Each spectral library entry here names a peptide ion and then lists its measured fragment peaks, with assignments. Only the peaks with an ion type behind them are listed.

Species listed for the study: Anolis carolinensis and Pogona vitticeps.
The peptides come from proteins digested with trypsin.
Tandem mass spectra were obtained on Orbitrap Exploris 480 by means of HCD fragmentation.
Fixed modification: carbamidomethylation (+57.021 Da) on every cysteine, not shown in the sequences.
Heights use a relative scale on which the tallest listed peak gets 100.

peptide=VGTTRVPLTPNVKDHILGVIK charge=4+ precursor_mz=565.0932
(110.072 14) [imm(H)]
(129.103 73) [a2]
(130.087 22) [y1-NH3]
(147.114 48) [y1]
(157.098 20) [b2]
(212.104 22) [int. PN]
(260.199 25) [y2]
(311.170 9) [int. PNV]
(347.207 9) [b7-H2O++]
(356.215 14) [b7++]
(399.263 9) [y4-NH3]
(416.292 16) [y4]
(444.944 22) [y12+++]
(511.822 13) [y9++]
(515.294 16) [b5]
(529.373 18) [y5]
(561.355 14) [y10++]
(614.371 25) [b6]
(618.381 17) [y11++]
(666.904 100) [y12++]
(701.084 30) [y19+++]
(717.438 21) [y13++]
(720.097 100) [y20+++]
(779.514 16) [y7]
(822.493 8) [y15++]
(824.507 24) [b8]
(894.541 22) [y8]
(907.534 12) [b9-H2O]
(925.555 17) [b9]
(950.045 11) [b18++]
(950.546 15) [b18++ iso1]
(1022.643 19) [y9]
Probability correct: 0.99